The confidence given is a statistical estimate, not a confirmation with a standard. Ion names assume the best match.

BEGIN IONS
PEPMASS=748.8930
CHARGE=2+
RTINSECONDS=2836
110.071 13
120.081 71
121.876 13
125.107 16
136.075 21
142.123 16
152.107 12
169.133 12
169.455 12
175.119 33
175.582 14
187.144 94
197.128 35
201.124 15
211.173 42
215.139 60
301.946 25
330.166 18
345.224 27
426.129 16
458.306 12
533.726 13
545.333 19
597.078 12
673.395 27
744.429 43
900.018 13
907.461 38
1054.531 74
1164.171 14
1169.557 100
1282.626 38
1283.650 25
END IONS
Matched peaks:
  175.119 y1+ +R
  345.224 y3+ +GL
  458.306 y4+ +L
  545.333 y5+ +S
  673.395 y6+ +Q
  744.429 y7+ +A
  907.461 y8+ +M(+31.99)
  1054.531 y9+ +F
  1169.557 y10+ +D
  1282.626 y11+ +I
  215.139 b2+ +LT
  197.128 b2-H2O+
  187.144 a2+
  201.124 int. SL
  330.166 int. TID
  426.129 int. DFM(+31.99)
  120.081 immonium F
Ranked matches:
* LTIDFM(+31.99)AQSLGLR (90%)
Modified residues: dioxidation on M6; Monoisotopic mass: 1495.7705 Da; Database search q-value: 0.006; Residues the ladder does not order: L1-T2, G11-L12

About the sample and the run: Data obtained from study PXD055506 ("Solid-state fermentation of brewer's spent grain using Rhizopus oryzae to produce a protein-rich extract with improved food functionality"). The study's record names Hordeum vulgare and Rhizopus arrhizus. Experimental condition: treatment: solid-state fermentation with Rhizopus oryzae. Proteins were subjected to digestion with trypsin. Fragmentation was carried out by HCD, with Q Exactive HF as the instrument.